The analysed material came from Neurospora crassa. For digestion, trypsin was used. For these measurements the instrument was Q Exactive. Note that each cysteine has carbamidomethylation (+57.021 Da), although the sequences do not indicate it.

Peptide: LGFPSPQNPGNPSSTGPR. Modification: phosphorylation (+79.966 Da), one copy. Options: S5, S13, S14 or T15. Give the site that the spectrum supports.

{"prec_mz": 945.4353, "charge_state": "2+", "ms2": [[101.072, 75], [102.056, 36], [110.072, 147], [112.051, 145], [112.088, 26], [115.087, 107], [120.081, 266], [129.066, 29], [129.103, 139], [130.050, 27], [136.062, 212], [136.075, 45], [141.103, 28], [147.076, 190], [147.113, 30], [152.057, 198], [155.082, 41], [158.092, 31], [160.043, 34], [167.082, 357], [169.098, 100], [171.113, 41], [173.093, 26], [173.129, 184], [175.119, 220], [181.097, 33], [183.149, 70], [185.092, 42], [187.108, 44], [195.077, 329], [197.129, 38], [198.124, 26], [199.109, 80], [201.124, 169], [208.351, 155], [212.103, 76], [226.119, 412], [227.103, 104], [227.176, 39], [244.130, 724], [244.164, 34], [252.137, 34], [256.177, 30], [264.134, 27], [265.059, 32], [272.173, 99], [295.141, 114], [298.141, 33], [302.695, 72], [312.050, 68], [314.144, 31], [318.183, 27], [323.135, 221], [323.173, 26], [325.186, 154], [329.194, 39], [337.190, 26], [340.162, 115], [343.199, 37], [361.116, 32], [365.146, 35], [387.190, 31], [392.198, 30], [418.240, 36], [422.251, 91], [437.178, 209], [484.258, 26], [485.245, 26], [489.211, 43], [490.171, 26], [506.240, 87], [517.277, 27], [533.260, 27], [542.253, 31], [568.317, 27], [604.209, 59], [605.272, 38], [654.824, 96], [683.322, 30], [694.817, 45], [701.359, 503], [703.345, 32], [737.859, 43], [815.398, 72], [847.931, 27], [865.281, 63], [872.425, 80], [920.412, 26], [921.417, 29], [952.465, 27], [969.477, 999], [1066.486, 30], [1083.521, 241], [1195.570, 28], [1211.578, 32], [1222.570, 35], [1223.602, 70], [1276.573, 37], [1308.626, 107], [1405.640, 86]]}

The assignment to S5 agrees with y7 at 701.359, y10 at 969.477 and y11 at 1083.521, while the assignment to S13 does not. What is seen for y7 at 701.359, y10 at 969.477 and y11 at 1083.521 fits S5 and does not fit S14. There is a fit between y7 at 701.359, y10 at 969.477 and y11 at 1083.521 and S5, and none between y7 at 701.359, y10 at 969.477 and y11 at 1083.521 and T15. LGFPS(+79.97)PQNPGNPSSTGPR, modified at S5.

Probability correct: 99%
What each peak is: imm(Q) = 101.072; imm(R-NH3) = 112.088; imm(F) = 120.081; y1-NH3 = 158.092; b2 = 171.113; y1 = 175.119; y2 = 272.173; b3 = 318.183; y3 = 329.194; int. PQN = 340.162; b5-H3PO4 = 484.258; y10^2+ = 485.245; int. PS(+79.97)PQ = 490.171; y5 = 517.277; y11-H2O^2+ = 533.260; y13^2+ = 654.824; y7 = 701.359; y15-H3PO4^2+ = 737.859; y8 = 815.398; y9 = 872.425; y10 = 969.477; y11-NH3 = 1066.486; y11 = 1083.521; y12 = 1211.578; y13 = 1308.626